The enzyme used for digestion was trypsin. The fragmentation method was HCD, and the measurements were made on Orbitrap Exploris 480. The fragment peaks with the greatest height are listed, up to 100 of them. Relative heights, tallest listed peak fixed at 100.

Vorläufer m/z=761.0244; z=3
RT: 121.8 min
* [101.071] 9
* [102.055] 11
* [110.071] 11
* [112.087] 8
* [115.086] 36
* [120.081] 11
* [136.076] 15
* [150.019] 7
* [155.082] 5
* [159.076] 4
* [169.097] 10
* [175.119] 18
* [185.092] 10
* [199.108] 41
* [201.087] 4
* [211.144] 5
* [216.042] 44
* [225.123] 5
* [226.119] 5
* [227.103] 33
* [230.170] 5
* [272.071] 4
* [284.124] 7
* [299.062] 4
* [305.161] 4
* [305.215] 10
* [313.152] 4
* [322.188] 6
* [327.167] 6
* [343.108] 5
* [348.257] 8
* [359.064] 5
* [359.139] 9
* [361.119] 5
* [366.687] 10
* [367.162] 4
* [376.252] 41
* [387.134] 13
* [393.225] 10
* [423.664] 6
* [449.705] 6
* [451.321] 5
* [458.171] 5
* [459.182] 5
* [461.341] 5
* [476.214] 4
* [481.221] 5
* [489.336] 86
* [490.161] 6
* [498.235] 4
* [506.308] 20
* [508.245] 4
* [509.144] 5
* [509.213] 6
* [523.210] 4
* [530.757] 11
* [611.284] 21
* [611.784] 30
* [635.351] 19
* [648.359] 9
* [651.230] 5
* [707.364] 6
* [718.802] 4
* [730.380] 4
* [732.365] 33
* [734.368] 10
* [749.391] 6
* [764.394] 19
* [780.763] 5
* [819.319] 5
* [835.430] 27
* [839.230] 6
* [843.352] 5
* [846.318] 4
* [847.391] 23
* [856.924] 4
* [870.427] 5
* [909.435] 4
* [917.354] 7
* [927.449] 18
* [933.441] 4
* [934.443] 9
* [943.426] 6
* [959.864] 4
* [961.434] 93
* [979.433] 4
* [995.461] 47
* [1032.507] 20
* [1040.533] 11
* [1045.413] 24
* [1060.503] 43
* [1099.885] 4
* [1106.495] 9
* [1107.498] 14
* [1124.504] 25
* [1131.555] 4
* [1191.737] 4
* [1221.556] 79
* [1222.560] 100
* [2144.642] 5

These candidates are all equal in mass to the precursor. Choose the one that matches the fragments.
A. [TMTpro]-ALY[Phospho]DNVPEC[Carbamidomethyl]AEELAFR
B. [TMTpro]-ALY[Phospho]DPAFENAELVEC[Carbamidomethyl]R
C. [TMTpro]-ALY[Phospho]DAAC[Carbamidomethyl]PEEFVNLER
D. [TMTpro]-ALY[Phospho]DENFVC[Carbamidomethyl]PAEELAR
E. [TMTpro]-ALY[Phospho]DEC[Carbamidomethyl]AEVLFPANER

Choose A, [TMTpro]-ALY[Phospho]DNVPEC[Carbamidomethyl]AEELAFR. Matching b and y ions: 18 for A, 5 for B, 5 for C, 5 for D and 5 for E.

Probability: 99%
Labelled peaks:
m/z 102.055: imm. E
m/z 112.087: imm. R-17
m/z 120.081: imm. F
m/z 136.076: imm. Y
m/z 175.119: y1
m/z 199.108: PE-28 internal
m/z 201.087: AE internal
m/z 216.042: imm. Y(ph)
m/z 227.103: PE internal
m/z 305.161: y2-17
m/z 305.215: intact tag
m/z 322.188: y2
m/z 343.108: EC[Carbamidomethyl]A-18 internal
m/z 348.257: a1
m/z 359.064: Y[Phospho]D internal
m/z 361.119: EC[Carbamidomethyl]A internal
m/z 376.252: b1
m/z 387.134: PEC[Carbamidomethyl] internal
m/z 393.225: y3
m/z 458.171: PEC[Carbamidomethyl]A internal
m/z 461.341: a2
m/z 489.336: b2
m/z 490.161: EC[Carbamidomethyl]AE internal
m/z 498.235: y8(2+)
m/z 506.308: y4
m/z 611.284: y10(2+)
m/z 611.784: y10(2+) 13C
m/z 635.351: y5
m/z 732.365: b3
m/z 764.394: y6
m/z 835.430: y7
m/z 847.391: b4
m/z 933.441: a5
m/z 943.426: b5-18
m/z 961.434: b5
m/z 995.461: y8
m/z 1032.507: a6
m/z 1060.503: b6
m/z 1106.495: y9-18
m/z 1124.504: y9
m/z 1221.556: y10
m/z 1222.560: y10 13C